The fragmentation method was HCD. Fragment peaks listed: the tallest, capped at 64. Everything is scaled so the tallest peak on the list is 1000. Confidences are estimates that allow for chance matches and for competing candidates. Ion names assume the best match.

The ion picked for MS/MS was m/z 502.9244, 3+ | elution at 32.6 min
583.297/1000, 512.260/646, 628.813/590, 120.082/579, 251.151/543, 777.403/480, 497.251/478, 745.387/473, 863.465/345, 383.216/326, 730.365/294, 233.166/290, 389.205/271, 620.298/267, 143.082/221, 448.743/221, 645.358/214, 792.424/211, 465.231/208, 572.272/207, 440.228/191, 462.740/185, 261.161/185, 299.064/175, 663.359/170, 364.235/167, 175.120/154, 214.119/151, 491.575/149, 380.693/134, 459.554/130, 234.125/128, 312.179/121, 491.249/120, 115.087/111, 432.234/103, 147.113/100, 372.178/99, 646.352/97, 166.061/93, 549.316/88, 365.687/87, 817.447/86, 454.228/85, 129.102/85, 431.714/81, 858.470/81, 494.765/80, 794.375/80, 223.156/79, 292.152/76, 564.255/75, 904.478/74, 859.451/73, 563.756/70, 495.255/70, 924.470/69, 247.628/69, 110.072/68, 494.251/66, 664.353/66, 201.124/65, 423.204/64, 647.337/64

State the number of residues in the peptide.
13 residues in total.

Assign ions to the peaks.
y1 +R 175.12, y2 +H 312.18, y3 +A 383.22, y4 +E 512.26, y5 +A 583.30, y5^2 292.15, y6 +F 730.37, y6^2 365.69, y10^2 572.27, y11^2 +L 628.81, y12^3 +H 465.23, b2 +LH 251.15, b3 +L 364.24, b5 +GQ 549.32, b6 +N 663.36, b7 +N 777.40, b7^2 389.21, b8 +F 924.47, b8^2 462.74, y4-H2O 494.25, y4-H2O^2 247.63, y10-NH3^2 563.76, y11-NH3^2 620.30, b7-NH3^2 380.69, b8-NH3^2 454.23, a2 223.16, parent-NH3^3 497.25, immonium H 110.07, immonium F 120.08, y10-NH3^2 M+1 564.26

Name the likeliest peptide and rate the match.
LHLGQNNFAEAHR (prob. 0.99)